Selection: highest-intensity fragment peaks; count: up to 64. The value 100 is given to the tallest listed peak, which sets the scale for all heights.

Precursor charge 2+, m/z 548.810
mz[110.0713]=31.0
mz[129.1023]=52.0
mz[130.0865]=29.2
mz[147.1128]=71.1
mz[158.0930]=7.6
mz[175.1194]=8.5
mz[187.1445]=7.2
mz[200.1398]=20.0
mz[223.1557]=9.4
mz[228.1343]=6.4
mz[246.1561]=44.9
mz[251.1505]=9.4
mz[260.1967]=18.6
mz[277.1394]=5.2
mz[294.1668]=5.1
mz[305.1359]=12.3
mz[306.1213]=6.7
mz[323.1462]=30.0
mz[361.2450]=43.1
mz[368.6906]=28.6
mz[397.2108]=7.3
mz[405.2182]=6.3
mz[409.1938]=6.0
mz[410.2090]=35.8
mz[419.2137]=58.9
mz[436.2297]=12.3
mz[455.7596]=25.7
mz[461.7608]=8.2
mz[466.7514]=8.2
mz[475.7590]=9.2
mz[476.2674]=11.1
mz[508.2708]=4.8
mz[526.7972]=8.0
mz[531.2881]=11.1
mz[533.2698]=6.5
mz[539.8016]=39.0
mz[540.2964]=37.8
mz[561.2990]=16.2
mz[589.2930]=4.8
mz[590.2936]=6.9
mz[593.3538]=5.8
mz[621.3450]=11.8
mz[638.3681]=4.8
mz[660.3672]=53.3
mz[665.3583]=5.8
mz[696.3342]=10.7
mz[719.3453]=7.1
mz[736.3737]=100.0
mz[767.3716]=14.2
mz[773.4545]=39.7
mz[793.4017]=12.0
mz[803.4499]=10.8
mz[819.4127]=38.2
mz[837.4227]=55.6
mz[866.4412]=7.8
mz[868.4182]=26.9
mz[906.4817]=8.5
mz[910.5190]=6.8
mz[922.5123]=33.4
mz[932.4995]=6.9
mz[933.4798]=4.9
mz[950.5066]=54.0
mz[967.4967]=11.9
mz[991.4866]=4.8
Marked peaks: 110.0713 (imm. H); 129.1023 (y1-H2O+); 130.0865 (y1-NH3+); 147.1128 (y1+); 260.1967 (y2+); 277.1394 (b2-NH3+); 294.1668 (b2+); 361.2450 (y3+); 368.6906 (b6++); 409.1938 (b3+); 410.2090 (b7-H2O++); 419.2137 (b7++); 466.7514 (b8-H2O++); 475.7590 (b8++); 476.2674 (y4+); 539.8016 (precursor-H2O++); 540.2964 (precursor-NH3++); 593.3538 (a5+); 621.3450 (b5+); 719.3453 (b6-NH3+); 736.3737 (b6+); 803.4499 (y7+); 819.4127 (b7-H2O+); 837.4227 (b7+); 922.5123 (a8+); 932.4995 (b8-H2O+); 933.4798 (b8-NH3+); 950.5066 (b8+)
Leading candidate: HRDVLDTLK (secure, 99%)
Modifications: none | Elemental formula: C47H81N15O15 | Theoretical neutral mass: 1095.6037 Da | Share of listed intensity explained: 63% | Backbone bonds with an ion: 6 of 8 | Taxon: Cellulophaga lytica
Likely co-fragmented peptide: NAHIVSLDAR, charge 2, m/z 548.30; its peaks: 175.1194 (y1+); 246.1561 (y2+); 323.1462 (b3+); 436.2297 (b4+); 561.2990 (y5+); 660.3672 (y6+); 773.4545 (y7+)

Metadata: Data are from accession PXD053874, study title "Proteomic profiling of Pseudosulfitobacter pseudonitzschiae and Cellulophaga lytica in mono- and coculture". Species in the dataset: Cellulophaga lytica and Pseudosulfitobacter pseudonitzschiae. The sample: material: cells from agar colonies; medium: RMAR agar (1.2% agar). Protease: trypsin. Precursors were fragmented using HCD; instrument: Orbitrap Exploris 480.